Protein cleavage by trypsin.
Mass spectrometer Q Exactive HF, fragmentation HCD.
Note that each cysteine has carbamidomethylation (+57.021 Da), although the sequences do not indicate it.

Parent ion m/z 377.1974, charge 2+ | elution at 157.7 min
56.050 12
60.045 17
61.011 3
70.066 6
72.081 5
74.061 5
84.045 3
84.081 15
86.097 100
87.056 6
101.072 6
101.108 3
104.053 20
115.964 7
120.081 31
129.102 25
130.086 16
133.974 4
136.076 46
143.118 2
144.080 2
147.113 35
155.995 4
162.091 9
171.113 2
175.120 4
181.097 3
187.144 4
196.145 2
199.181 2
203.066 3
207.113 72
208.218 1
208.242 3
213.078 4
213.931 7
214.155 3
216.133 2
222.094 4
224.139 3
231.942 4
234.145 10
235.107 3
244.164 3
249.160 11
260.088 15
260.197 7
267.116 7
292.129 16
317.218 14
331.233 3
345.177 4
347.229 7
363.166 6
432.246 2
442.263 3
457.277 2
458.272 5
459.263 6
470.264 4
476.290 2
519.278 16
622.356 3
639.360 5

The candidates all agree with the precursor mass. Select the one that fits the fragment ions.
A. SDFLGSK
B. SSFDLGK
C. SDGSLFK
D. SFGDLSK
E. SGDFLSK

It's D: SFGDLSK.

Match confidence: 95%
Peak identities:
| m/z | ion |
|---|---|
| 86.097 | Imm-L/I |
| 207.113 | a2 |
| 147.113 | y1 |
| 120.081 | Imm-F |
| 129.102 | y1-H2O |
| 60.045 | a1 |
| 130.086 | y1-NH3 |
| 292.129 | b3 |
| 519.278 | y5 |
| 84.081 | Imm-K-NH3 |
| 234.145 | y2 |
| 347.229 | y3 |
| 235.107 | b2 |
| 101.108 | Imm-K |
| 216.133 | y2-H2O |